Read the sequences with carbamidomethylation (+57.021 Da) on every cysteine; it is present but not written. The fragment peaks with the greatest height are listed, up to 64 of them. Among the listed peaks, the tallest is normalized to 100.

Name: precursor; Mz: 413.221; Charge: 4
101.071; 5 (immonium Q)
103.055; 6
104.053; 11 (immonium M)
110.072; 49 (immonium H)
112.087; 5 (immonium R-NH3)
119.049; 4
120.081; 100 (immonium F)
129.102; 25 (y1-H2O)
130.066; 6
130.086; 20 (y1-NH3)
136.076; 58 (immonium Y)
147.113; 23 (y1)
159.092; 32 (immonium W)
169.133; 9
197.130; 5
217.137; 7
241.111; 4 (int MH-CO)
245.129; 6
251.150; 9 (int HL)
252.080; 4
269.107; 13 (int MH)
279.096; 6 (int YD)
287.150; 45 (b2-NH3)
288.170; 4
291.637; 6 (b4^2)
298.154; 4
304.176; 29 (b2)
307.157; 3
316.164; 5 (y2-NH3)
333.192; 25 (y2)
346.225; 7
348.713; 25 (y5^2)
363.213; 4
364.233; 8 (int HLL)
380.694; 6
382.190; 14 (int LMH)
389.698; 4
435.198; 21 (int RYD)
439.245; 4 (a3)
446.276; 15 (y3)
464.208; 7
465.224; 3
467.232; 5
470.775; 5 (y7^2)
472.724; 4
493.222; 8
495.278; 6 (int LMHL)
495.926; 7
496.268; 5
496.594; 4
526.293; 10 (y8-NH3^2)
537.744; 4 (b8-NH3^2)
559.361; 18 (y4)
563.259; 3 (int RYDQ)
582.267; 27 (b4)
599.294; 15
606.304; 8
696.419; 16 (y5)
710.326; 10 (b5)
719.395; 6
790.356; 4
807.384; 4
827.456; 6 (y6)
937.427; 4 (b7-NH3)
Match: FRYDQLMHLLWK
ID confidence: 0.99
Modified residues: none | Formula: C79H116N20O17S | Explained intensity: 81% | Order not fixed by the main ion series: F1-R2, Y3-D4

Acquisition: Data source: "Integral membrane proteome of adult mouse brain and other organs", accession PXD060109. The sample derives from Mus musculus. The sample: genotype: wild type; material: heart; extract: integral membrane fraction (carbonate-extracted); time: adult. The sample was digested using trypsin.